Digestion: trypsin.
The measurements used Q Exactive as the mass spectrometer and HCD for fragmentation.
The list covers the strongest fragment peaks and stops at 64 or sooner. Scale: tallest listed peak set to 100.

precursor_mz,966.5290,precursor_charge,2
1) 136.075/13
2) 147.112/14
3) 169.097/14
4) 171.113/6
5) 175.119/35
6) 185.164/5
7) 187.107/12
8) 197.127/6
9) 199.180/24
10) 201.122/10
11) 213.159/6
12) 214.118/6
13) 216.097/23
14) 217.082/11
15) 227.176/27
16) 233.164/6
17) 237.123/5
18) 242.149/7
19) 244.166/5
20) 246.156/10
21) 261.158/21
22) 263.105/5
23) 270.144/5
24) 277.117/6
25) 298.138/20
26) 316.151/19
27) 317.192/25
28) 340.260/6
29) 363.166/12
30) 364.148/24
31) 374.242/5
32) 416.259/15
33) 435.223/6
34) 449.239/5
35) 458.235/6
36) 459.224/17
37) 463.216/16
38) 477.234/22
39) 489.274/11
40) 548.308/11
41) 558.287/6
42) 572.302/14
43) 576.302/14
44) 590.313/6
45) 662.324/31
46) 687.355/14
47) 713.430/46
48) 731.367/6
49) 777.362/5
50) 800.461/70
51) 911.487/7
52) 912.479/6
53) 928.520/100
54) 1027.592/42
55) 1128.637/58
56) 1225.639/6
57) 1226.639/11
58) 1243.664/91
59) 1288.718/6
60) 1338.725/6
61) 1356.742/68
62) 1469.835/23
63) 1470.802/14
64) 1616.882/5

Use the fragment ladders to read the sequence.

The precursor ion at m/z 966.5290 carries charge 2+, so its neutral mass is 1931.043 Da.

y series, C-terminal end first, starting from the mass of water plus a proton (19.018):
y1 175.119: +156.101 = R
y2 246.156: +71.037 = A
y3 317.192: +71.036 = A
y4 416.259: +99.067 = V
y(n) 713.430: +297.171 = residues not identified by this step
y(n) 800.461: +87.031 = S
y(n) 928.520: +128.059 = Q
y(n) 1027.592: +99.072 = V
y(n) 1128.637: +101.045 = T
y(n) 1243.664: +115.027 = D
y(n) 1356.742: +113.078 = L/I
y(n) 1469.835: +113.093 = L/I
Last y ion to MH+: 462.22 = residues not identified by this step

We read the b series from the N-terminus, starting from a proton (1.007):
b2 187.107: +186.100 = perhaps S + V (order unknown)
b3 316.151: +129.044 = possibly E
b4 463.216: +147.065 = F
b5 576.302: +113.086 = L/I

From these steps alone: [gap 186.100][gap 129.044]FLLDTVQS[gap 297.171]VAAR. Read L as L or I.

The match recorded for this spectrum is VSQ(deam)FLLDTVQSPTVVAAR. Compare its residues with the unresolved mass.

- VS: calculated 186.100, observed 186.100
- Q(deam): calculated 129.043, observed 129.044
- PTV: calculated 297.169, observed 297.171
Total: 1931.036 Da calculated, 1931.043 Da from the precursor.

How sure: 99%
Ion assignments: y1 (175.119), y2 (246.156), y3 (317.192), y4 (416.259), y7 (713.430), y8 (800.461), y9 (928.520), y10 (1027.592), y11 (1128.637), y12 (1243.664), y13 (1356.742), y14 (1469.835), y15 (1616.882), b2 (187.107), b3 (316.151), b4 (463.216), b5 (576.302), y9-NH3 (911.487), y12-H2O (1225.639), y12-NH3 (1226.639), y13-H2O (1338.725), b2-H2O (169.097), b3-H2O (298.138), b5-H2O (558.287), a4 (435.223), a5 (548.308), int. VA (171.113), int. LL-CO (199.180), int. TV (201.122), int. QS (216.097), int. SQ(deam) (217.082), int. LL (227.176), int. FL-CO (233.164), int. VAA (242.149), int. FL (261.158), int. Q(deam)F (277.117), int. SQ(deam)F (364.148), int. FLL (374.242), int. SQ(deam)FL (477.234), int. FLLD (489.274)